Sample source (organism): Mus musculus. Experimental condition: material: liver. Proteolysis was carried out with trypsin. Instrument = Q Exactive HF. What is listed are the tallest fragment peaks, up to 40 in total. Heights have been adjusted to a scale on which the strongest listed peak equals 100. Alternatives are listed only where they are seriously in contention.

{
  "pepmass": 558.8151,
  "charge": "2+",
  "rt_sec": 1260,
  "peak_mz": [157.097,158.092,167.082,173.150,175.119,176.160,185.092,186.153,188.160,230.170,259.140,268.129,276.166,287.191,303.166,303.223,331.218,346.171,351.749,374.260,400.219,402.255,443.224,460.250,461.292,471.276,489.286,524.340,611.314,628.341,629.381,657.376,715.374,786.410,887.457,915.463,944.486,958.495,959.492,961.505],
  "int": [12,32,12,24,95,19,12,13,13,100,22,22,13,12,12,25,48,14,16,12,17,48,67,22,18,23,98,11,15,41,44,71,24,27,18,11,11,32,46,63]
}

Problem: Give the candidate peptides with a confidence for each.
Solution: (tmt)-TASPAPSTR - near certain, 99%

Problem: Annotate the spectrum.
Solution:
tag ion 230.17
b3+ 489.29
y1+ 175.12
b5+ 657.38
y4-NH3+ 443.22
b1+ 331.22
b2+ 402.26
a5+ 629.38
y6+ 628.34
y1-NH3+ 158.09
y8+ 786.41
a1+ 303.22
y7+ 715.37
b3-H2O+ 471.28
y4+ 460.25
y2-NH3+ 259.14
a3+ 461.29
y6-NH3+ 611.31
y3-NH3+ 346.17
y2+ 276.17
internal SP 185.09
a2+ 374.26
internal SP-CO 157.10
internal SP-H2O 167.08